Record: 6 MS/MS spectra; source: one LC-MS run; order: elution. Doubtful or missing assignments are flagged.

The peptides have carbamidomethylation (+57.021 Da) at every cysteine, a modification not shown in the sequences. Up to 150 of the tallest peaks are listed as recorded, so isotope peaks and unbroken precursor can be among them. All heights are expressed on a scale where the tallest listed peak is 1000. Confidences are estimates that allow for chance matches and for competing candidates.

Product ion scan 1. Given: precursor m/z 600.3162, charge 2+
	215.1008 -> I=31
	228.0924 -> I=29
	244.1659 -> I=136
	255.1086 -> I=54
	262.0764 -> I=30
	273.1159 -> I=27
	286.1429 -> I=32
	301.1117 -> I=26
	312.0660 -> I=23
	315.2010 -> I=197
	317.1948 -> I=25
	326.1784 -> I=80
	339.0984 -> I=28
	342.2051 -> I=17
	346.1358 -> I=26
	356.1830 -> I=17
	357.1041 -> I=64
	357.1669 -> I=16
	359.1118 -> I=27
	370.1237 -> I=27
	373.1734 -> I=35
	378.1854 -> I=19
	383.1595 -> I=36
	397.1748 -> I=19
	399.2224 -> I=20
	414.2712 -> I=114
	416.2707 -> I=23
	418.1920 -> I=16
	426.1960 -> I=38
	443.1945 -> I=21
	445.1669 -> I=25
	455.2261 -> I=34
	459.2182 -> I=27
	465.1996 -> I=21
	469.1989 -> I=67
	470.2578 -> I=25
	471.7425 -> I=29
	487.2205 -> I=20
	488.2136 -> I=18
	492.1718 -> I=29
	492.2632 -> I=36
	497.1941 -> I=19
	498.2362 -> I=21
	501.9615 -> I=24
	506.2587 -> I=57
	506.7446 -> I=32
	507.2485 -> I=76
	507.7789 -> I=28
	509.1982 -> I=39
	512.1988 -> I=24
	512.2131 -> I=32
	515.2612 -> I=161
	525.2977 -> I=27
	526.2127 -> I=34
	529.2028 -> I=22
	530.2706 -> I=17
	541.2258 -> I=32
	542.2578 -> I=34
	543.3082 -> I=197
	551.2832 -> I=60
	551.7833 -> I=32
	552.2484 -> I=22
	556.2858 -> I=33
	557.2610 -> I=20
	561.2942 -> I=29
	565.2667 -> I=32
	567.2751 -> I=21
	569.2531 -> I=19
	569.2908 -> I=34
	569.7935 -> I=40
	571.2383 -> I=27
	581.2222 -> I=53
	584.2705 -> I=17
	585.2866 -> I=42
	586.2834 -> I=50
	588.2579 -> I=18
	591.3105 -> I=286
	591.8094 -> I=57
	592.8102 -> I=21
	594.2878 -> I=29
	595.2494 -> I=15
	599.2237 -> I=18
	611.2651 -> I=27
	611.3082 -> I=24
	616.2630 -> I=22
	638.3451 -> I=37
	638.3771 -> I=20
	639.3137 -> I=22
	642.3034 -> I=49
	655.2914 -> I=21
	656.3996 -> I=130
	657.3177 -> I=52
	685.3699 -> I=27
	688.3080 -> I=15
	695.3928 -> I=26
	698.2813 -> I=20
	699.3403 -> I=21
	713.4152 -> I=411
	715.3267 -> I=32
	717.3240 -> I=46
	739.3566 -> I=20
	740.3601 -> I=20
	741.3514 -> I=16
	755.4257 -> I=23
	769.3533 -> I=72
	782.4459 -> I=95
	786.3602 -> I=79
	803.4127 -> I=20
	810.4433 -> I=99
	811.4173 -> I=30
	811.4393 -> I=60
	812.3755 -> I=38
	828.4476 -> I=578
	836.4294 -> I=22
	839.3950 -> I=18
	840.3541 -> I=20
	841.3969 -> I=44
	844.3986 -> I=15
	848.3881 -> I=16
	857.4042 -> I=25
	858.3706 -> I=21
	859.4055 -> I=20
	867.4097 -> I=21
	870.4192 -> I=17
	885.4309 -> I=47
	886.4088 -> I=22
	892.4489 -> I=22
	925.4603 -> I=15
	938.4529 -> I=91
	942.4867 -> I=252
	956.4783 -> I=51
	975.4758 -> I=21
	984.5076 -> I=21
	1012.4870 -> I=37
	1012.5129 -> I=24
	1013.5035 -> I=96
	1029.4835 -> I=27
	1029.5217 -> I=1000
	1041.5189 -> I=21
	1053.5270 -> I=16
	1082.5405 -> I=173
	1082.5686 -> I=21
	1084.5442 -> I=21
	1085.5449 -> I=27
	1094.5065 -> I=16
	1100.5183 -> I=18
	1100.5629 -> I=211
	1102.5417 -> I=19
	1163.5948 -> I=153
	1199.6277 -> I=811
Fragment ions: 244.1659: y(2) +PK, 315.2010: y(3) +A, 414.2712: y(4) +V, 543.3082: y(5) +E, 656.3996: y(6) +I, 713.4152: y(7) +G, 828.4476: y(8) +N[+0.9840], 942.4867: y(9) +N, 471.7425: y(9)^2, 1029.5217: y(10) +S, 515.2612: y(10)^2, 1100.5629: y(11) +A, 487.2205: b(5), 657.3177: b(7) +GI, 786.3602: b(8) +E, 885.4309: b(9) +V, 956.4783: b(10) +A, 1053.5270: b(11) +P, 525.2977: y(5)-H2O, 638.3771: y(6)-H2O, 810.4433: y(8)-H2O, 811.4173: y(8)-NH3, 925.4603: y(9)-NH3, 1012.4870: y(10)-NH3, 506.2587: y(10)-H2O^2, 506.7446: y(10)-NH3^2, 1082.5405: y(11)-H2O, 469.1989: b(5)-H2O, 639.3137: b(7)-H2O, 867.4097: b(9)-H2O, 938.4529: b(10)-H2O, 459.2182: a(5), 591.3105: p-H2O^2, 1199.6277: p, 399.2224: int(GIEV), 591.8094: p-H2O^2 M+1, 811.4393: y(8)-H2O M+1
Proposed peptide: VASNN[+0.9840]GIEVAPK
Est. probability: 0.99
Lower-ranked matches: none close
Mods: deamidation on N5; Molecular formula: C51H86N14O19; Calculated monoisotopic mass: 1198.6194 Da; Share of listed intensity explained: 62%; Protein: Quinol:cytochrome c oxidoreductase pentaheme cytochrome subunit (SAMN05444388_101281, A0A1M6RBX4); Measured neutral mass: 1198.618 Da; Order not fixed by the main ion series: none

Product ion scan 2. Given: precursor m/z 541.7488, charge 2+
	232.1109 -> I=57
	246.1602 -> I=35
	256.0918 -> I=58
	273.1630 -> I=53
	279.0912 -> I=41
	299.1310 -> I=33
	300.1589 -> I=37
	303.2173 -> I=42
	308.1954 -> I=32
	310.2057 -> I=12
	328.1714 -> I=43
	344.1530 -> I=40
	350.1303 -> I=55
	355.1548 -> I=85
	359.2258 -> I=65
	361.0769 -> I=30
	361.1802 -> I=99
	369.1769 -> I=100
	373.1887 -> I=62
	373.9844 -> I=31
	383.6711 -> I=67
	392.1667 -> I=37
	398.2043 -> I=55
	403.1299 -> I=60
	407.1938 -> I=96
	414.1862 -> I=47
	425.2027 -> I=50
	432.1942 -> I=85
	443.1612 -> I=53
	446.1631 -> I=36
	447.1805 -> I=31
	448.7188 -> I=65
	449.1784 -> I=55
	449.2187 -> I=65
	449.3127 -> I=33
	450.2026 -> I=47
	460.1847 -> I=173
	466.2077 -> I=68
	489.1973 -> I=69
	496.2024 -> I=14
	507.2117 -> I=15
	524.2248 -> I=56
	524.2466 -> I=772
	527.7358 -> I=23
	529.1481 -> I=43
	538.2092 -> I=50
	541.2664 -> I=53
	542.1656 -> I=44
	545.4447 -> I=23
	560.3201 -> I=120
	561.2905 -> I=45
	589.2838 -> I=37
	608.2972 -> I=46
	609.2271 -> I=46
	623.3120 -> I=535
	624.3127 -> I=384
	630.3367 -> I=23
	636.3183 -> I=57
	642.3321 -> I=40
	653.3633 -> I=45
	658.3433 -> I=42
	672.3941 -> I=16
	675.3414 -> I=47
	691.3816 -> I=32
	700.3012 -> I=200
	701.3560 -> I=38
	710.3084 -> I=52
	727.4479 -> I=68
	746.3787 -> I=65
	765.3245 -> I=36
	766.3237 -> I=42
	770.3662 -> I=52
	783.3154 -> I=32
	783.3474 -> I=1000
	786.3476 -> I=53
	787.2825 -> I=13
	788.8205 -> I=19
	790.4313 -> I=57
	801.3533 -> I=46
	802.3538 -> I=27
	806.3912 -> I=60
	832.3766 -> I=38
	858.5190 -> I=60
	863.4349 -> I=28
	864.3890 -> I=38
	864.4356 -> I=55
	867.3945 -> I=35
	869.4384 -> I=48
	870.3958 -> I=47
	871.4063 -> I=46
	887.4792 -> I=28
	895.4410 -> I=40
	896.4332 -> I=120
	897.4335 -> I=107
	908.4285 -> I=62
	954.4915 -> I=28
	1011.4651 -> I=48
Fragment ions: 246.1602: y(2) +AR, 361.1802: y(3) +D, 524.2466: y(4) +Y, 623.3120: y(5) +V, 783.3474: y(6) +C, 896.4332: y(7) +L, 448.7188: y(7)^2, 1011.4651: y(8) +D, 300.1589: b(3) +ADL, 460.1847: b(4) +C, 344.1530: y(3)-NH3, 507.2117: y(4)-NH3, 765.3245: y(6)-H2O, 766.3237: y(6)-NH3, 383.6711: y(6)-NH3^2, 432.1942: a(4), 373.1887: int(LCV), 449.2187: y(7)^2 M+1, 624.3127: y(5) M+1, 897.4335: y(7) M+1
Proposed peptide: ADLCVYDAR
Est. probability: 0.99
Lower-ranked matches: none close
Mods: only the fixed ones; Molecular formula: C45H71N13O16S; Calculated monoisotopic mass: 1081.4862 Da; Share of listed intensity explained: 51%; Protein: Starch-binding associating with outer membrane (SAMN05444388_103165, A0A1M5KPU8); Measured neutral mass: 1081.483 Da; Order not fixed by the main ion series: A8-R9

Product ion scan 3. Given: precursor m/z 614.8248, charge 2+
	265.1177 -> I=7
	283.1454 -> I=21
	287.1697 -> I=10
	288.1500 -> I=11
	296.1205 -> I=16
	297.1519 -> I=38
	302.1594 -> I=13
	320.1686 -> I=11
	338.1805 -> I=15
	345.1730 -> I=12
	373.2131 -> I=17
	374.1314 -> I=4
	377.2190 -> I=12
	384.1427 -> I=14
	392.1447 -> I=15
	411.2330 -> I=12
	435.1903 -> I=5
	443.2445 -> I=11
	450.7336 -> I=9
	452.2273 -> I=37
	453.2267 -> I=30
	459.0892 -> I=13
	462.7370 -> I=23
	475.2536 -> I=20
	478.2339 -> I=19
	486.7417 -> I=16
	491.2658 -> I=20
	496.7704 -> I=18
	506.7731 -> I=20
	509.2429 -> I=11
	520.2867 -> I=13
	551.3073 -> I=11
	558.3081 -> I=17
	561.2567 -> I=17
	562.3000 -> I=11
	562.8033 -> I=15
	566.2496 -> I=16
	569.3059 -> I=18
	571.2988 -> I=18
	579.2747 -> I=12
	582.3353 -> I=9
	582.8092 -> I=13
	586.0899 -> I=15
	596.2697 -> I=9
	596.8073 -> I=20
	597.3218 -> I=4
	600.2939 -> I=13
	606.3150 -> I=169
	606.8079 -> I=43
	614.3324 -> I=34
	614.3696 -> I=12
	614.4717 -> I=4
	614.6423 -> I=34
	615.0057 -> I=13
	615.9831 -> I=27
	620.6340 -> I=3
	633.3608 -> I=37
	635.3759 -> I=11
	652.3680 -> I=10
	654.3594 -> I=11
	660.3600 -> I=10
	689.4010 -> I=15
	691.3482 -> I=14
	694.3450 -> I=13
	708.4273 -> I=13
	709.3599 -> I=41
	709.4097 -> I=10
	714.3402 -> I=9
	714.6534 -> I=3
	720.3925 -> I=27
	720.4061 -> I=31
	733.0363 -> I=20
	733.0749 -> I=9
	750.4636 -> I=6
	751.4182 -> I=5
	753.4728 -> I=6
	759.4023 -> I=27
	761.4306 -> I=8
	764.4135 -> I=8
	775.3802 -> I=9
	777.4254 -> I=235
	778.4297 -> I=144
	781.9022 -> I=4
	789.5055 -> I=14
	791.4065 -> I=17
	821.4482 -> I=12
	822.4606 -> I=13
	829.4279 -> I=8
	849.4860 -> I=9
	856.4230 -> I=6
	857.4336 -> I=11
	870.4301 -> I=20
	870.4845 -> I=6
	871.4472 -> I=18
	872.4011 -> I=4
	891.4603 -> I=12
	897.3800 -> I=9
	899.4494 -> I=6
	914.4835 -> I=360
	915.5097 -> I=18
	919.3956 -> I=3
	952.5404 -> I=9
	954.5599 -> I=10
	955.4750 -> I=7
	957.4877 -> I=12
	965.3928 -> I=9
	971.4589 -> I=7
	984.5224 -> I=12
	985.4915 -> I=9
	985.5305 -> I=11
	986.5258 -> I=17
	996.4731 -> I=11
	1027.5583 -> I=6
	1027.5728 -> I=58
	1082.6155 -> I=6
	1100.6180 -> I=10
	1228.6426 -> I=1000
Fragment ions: 373.2131: y(3) +TPR, 520.2867: y(4) +F, 633.3608: y(5) +I, 720.4061: y(6) +S, 777.4254: y(7) +G, 914.4835: y(8) +H, 1027.5728: y(9) +I, 452.2273: b(4), 509.2429: b(5) +G, 596.2697: b(6) +S, 709.3599: b(7) +I, 856.4230: b(8) +F, 957.4877: b(9) +T, 759.4023: y(7)-H2O, 297.1519: b(3)-H2O, 435.1903: b(4)-NH3, 691.3482: b(7)-H2O, 287.1697: a(3), 606.3150: p-NH3^2, 1228.6426: p, 320.1686: int(SIH-H2O), 338.1805: int(SIH), 778.4297: y(7) M+1
Proposed peptide: NSIHGSIFTPR
Est. probability: 0.99
Lower-ranked matches: none close
Mods: none; Molecular formula: C54H85N17O16; Calculated monoisotopic mass: 1227.6360 Da; Share of listed intensity explained: 65%; Measured neutral mass: 1227.635 Da; Cleavage: one end was not made by the enzyme; Order not fixed by the main ion series: N1-S2, P10-R11

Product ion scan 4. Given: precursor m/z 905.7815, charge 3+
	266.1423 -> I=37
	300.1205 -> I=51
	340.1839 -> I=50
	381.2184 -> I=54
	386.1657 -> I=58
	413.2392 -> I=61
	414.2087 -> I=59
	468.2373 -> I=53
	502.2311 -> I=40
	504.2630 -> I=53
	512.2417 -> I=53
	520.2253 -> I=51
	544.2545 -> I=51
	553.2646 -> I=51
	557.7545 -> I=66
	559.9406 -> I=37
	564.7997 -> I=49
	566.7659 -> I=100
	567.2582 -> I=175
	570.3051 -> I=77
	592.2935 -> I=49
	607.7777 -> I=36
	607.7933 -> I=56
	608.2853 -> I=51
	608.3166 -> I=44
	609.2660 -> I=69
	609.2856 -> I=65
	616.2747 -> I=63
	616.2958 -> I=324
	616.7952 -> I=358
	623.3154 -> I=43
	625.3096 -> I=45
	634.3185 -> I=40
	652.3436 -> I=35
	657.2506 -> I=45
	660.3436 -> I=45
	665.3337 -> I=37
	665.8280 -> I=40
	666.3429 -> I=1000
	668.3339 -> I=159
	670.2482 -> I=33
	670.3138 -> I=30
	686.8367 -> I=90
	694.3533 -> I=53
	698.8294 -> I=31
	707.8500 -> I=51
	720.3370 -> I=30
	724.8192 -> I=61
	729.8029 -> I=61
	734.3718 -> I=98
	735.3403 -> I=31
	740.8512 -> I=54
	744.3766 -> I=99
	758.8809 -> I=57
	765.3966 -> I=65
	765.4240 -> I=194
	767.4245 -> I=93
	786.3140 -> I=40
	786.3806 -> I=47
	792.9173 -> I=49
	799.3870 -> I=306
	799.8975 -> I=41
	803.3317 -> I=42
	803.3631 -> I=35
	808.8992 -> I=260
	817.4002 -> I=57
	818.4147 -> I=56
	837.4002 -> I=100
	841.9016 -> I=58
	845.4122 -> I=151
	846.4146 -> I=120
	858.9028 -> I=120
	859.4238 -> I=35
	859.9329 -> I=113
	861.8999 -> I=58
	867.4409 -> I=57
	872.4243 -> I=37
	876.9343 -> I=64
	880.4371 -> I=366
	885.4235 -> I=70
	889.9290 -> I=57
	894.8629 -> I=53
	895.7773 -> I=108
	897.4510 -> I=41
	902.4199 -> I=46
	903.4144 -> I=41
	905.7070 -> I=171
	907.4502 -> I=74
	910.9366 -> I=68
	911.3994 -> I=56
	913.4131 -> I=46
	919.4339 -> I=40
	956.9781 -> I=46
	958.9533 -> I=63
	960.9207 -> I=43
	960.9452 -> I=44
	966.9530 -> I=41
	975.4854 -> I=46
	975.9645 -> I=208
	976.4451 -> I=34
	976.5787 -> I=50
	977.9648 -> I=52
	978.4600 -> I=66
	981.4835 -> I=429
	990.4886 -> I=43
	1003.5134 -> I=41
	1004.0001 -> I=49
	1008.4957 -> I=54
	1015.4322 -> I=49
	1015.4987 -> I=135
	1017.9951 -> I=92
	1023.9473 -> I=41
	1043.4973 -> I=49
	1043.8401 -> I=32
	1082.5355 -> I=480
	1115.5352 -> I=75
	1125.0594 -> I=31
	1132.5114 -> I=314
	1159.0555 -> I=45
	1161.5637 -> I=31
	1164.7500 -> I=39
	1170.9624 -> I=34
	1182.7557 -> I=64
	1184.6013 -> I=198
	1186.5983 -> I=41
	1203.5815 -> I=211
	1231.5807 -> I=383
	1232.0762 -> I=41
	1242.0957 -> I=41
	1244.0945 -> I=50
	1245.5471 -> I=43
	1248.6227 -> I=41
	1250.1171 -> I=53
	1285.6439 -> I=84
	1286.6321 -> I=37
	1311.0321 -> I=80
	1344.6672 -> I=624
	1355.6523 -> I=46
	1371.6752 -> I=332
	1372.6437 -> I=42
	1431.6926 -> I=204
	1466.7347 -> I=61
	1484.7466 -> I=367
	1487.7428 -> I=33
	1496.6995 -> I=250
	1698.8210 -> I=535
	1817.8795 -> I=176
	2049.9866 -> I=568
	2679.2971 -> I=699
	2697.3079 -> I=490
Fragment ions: 381.2184: y(3) +FSK, 468.2373: y(4) +S, 666.3429: y(6) +PT, 765.4240: y(7) +V, 880.4371: y(8) +D, 981.4835: y(9) +T, 1082.5355: y(10) +T, 592.2935: y(11)^2 +T, 1371.6752: y(13) +ST, 1484.7466: y(14) +I, 1250.1171: y(24)^2, 867.4409: y(25)^3 +T, 660.3436: b(6), 1132.5114: b(11), 566.7659: b(11)^2, 1231.5807: b(12) +V, 616.2958: b(12)^2, 1344.6672: b(13) +I, 1431.6926: b(14) +S, 817.4002: b(16)^2 +TT, 975.9645: b(19)^2 +TTD, 2049.9866: b(20) +V, 634.3185: y(12)-NH3^2, 1466.7347: y(14)-H2O, 734.3718: y(14)-NH3^2, 1184.6013: y(23)-H2O^2, 557.7545: b(11)-H2O^2, 607.7777: b(12)-NH3^2, 707.8500: b(14)-NH3^2, 808.8992: b(16)-NH3^2, 858.9028: b(17)-H2O^2, 859.4238: b(17)-NH3^2, 1817.8795: b(18)-H2O, 966.9530: b(19)-H2O^2, 1115.5352: b(22)-H2O^2, 1159.0555: b(23)-H2O^2, 1203.5815: a(12), 386.1657: int(DGNV), 616.7952: b(12)^2 M+1
Proposed peptide: N[+0.9840]TITKTDADGNVISTTTTDVPTSFSK
Est. probability: 0.80
Lower-ranked matches: NTITKTDADGN[+0.9840]VISTTTTDVPTSFSK, probability 0.15
Protein: Porin (SAMN05444388_101124, A0A1M5FVJ1); Measured neutral mass: 2714.323 Da

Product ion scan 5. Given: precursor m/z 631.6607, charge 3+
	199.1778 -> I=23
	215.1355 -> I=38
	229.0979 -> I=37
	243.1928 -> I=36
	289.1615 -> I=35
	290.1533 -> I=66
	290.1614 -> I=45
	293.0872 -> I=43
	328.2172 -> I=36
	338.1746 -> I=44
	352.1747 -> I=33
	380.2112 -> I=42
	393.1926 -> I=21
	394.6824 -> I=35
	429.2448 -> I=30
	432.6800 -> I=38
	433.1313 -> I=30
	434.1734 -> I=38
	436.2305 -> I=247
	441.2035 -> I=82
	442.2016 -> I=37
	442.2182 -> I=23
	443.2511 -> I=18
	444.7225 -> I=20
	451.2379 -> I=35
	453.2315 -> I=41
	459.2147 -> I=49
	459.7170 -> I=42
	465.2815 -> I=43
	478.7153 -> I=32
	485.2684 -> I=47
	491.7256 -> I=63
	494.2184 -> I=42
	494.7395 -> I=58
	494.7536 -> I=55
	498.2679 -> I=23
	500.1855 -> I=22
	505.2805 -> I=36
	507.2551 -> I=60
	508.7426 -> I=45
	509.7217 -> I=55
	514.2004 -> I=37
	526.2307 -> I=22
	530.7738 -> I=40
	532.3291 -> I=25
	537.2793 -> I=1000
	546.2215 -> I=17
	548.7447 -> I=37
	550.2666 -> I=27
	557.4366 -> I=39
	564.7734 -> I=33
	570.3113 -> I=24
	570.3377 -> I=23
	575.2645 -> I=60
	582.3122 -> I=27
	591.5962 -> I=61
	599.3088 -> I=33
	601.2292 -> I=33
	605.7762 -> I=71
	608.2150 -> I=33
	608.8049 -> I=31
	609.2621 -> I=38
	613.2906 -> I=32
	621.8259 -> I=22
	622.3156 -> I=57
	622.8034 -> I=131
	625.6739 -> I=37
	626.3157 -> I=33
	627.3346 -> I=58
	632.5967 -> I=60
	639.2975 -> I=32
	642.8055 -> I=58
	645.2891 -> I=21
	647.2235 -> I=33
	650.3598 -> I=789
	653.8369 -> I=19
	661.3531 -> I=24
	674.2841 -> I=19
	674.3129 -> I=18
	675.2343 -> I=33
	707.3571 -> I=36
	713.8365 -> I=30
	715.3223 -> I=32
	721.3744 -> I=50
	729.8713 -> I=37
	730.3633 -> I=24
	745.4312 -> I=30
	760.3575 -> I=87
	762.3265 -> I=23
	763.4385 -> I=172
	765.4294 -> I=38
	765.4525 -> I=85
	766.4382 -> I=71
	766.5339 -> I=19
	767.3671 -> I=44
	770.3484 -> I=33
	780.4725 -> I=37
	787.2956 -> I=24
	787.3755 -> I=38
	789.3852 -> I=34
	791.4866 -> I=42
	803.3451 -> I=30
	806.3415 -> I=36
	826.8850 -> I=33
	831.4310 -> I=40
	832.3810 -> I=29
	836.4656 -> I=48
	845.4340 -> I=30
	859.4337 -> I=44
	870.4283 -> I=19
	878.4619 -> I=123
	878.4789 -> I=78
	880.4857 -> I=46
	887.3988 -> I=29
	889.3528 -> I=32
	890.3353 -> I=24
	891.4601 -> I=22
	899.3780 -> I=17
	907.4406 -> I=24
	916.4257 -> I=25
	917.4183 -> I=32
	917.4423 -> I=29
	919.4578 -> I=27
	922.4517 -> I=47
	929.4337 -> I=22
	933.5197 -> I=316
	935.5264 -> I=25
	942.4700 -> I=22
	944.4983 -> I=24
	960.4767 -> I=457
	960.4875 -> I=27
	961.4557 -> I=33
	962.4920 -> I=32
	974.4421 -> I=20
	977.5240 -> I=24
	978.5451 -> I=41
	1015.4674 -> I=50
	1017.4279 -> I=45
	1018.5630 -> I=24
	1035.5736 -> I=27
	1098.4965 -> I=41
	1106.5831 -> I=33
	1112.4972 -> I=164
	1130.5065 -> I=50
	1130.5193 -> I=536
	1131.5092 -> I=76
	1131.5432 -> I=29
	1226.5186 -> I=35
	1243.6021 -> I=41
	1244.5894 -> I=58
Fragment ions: 289.1615: y(3) +GGR, 436.2305: y(4) +F, 537.2793: y(5) +T, 650.3598: y(6) +I, 763.4385: y(7) +I, 878.4789: y(8) +D, 977.5240: y(9) +V, 1106.5831: y(10) +E, 485.2684: b(4), 599.3088: b(5) +N, 787.3755: b(7) +GM, 916.4257: b(8) +E, 1015.4674: b(9) +V, 1130.5193: b(10) +D, 1243.6021: b(11) +I, 745.4312: y(7)-H2O, 760.3575: y(14)-NH3^2, 639.2975: b(6)-NH3, 770.3484: b(7)-NH3, 899.3780: b(8)-NH3, 1112.4972: b(10)-H2O, 613.2906: b(11)-H2O^2, 443.2511: int(DIIT)
Proposed peptide: LKN[+0.9840]QNGMEVDIITFGGR
Est. probability: 0.35
Lower-ranked matches: LKNQ[+0.9840]NGMEVDIITFGGR, probability 0.30; LKNQN[+0.9840]GMEVDIITFGGR, probability 0.25
Protein: Aldose 1-epimerase (SAMN05444388_101827, A0A1M5HE80); Measured neutral mass: 1891.960 Da

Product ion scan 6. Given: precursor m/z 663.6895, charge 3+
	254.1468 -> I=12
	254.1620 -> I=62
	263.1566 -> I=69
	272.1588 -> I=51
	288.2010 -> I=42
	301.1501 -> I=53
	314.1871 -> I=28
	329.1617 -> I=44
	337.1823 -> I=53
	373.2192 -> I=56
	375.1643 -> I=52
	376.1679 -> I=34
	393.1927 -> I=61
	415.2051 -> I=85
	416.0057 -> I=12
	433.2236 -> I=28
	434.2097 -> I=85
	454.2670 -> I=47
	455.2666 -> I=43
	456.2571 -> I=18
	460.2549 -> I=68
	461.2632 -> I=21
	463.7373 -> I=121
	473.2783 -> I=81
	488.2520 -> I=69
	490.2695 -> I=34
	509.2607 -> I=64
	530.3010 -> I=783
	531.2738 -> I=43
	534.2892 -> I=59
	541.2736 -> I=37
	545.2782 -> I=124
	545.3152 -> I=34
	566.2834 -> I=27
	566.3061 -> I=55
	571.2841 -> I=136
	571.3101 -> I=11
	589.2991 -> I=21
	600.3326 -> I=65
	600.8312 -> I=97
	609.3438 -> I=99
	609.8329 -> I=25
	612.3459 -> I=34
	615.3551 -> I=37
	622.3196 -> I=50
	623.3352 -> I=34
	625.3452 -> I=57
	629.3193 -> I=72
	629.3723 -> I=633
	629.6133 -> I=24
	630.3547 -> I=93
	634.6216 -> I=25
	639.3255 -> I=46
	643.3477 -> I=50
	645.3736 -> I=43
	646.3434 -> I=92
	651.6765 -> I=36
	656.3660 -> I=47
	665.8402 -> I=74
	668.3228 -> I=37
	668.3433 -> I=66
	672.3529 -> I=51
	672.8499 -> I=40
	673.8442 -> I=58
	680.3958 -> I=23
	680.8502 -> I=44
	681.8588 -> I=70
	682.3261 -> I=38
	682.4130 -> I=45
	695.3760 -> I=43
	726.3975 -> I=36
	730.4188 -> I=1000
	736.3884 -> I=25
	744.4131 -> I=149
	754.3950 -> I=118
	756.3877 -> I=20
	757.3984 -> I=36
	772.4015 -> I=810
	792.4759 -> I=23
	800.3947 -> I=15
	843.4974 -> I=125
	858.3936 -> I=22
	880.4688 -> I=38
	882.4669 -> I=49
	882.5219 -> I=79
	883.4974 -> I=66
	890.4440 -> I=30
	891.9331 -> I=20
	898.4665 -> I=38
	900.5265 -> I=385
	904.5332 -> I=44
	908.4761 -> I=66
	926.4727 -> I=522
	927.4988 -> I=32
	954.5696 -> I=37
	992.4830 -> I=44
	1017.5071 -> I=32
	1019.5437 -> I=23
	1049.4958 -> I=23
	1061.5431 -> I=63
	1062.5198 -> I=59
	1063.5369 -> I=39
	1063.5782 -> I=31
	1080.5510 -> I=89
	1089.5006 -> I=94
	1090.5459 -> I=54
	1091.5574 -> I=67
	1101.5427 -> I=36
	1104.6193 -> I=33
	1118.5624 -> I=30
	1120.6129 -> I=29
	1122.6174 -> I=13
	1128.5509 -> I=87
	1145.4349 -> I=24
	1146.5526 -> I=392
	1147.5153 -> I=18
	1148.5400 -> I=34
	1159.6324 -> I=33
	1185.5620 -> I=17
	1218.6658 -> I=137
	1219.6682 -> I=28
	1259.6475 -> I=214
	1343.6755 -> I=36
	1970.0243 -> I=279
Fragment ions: 288.2010: y(2) +LR, 473.2783: y(4) +NA, 530.3010: y(5) +G, 629.3723: y(6) +V, 730.4188: y(7) +T, 843.4974: y(8) +L, 900.5265: y(9) +G, 1063.5782: y(10) +Y, 1120.6129: y(11) +G, 609.3438: y(12)^2 +P, 673.8442: y(13)^2 +E, 433.2236: b(3) +EFR, 643.3477: b(5) +PL, 772.4015: b(6) +E, 926.4727: b(8) +PG, 463.7373: b(8)^2, 545.2782: b(9)^2 +Y, 1146.5526: b(10) +G, 1259.6475: b(11) +L, 680.8502: b(12)^2 +T, 456.2571: y(4)-NH3, 612.3459: y(6)-NH3, 882.5219: y(9)-H2O, 883.4974: y(9)-NH3, 600.3326: y(12)-H2O^2, 600.8312: y(12)-NH3^2, 415.2051: b(3)-H2O, 625.3452: b(5)-H2O, 754.3950: b(6)-H2O, 908.4761: b(8)-H2O, 1128.5509: b(10)-H2O, 1343.6755: b(12)-NH3, 1118.5624: a(10), 254.1620: int(RP), 272.1588: int(GLT), 375.1643: int(PGYG), 488.2520: int(PGYGL), 589.2991: int(PGYGLT)
Proposed peptide: EFRPLEPGYGLTVGNALR
Est. probability: 0.99
Lower-ranked matches: none close
Mods: none; Molecular formula: C90H141N25O26; Calculated monoisotopic mass: 1988.0480 Da; Share of listed intensity explained: 62%; Protein: DNA-directed RNA polymerase subunit alpha (rpoA, A0A1J7BX58); Measured neutral mass: 1988.047 Da; Cleavage: one end was not made by the enzyme; Order not fixed by the main ion series: E1-R3, P4-L5, N15-A16, L17-R18

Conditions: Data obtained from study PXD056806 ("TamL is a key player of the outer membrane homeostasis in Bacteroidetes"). The sample derives from Flavobacterium johnsoniae. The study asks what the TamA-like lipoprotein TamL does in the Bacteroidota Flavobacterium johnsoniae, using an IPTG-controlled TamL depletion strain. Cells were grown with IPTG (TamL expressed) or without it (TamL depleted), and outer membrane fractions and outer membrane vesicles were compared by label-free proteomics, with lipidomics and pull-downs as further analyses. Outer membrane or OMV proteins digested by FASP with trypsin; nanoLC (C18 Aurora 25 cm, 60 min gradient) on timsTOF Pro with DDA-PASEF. Conditions of this sample: medium: CYE medium. The proteins underwent trypsin digestion. Spectra were acquired on timsTOF Pro.